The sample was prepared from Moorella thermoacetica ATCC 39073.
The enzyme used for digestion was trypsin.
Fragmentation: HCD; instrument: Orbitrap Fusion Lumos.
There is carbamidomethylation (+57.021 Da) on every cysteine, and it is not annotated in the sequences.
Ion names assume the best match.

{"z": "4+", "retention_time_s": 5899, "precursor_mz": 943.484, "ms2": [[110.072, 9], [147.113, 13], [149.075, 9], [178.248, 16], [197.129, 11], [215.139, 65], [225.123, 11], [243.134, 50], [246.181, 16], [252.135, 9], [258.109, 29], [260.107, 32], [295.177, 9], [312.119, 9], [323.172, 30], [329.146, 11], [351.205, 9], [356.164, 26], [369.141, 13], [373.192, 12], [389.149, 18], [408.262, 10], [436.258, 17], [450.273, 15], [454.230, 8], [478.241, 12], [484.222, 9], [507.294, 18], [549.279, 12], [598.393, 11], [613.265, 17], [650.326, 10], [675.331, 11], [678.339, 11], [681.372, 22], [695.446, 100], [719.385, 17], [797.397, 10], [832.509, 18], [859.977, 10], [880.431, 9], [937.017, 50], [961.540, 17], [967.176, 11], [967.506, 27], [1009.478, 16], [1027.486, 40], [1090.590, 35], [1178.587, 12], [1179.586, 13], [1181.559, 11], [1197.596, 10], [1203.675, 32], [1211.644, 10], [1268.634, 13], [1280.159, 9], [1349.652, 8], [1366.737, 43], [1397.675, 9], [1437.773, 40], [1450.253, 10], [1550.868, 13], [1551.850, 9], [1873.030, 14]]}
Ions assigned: {"y1 +K": 147.11, "y2 +V": 246.18, "y6": 598.39, "y7 +P": 695.45, "y8 +H": 832.51, "y9 +E": 961.54, "y10 +E": 1090.59, "y11 +L": 1203.68, "y12 +Y": 1366.74, "y13 +A": 1437.77, "y13^2": 719.39, "y14 +L": 1550.87, "y16^2 +PA": 859.98, "y18 +PG": 1873.03, "y18^2": 937.02, "y23^2": 1211.64, "y24^2 +H": 1280.16, "y28^2": 1450.25, "y28^3": 967.18, "b2 +EL": 243.13, "b13": 1349.65, "b13^2": 675.33, "b2-18": 225.12, "b3-18": 356.16, "b4-18": 484.22, "b5-18": 613.27, "a2": 215.14, "PV internal": 197.13, "PGP internal": 252.14, "QE internal": 258.11, "MQ internal": 260.11, "PGPA internal": 323.17, "QEA internal": 329.15, "PGPV internal": 351.21, "LMQ internal": 373.19, "MQE internal": 389.15, "PGPAL internal": 436.26, "PGPVV internal": 450.27, "PTAAH internal": 478.24, "PGPALA internal": 507.29, "PTAAHA internal": 549.28, "Imm-H": 110.07, "y28^3 iso1": 967.51}
Putative peptide: ELMQEAGIPTAAHATFTEPGPALAYLEEHPGPVVVK (confidence 0.90)
Modified residues: none; Calculated mass: 3769.9025 Da; Backbone bonds with an ion: 17 of 35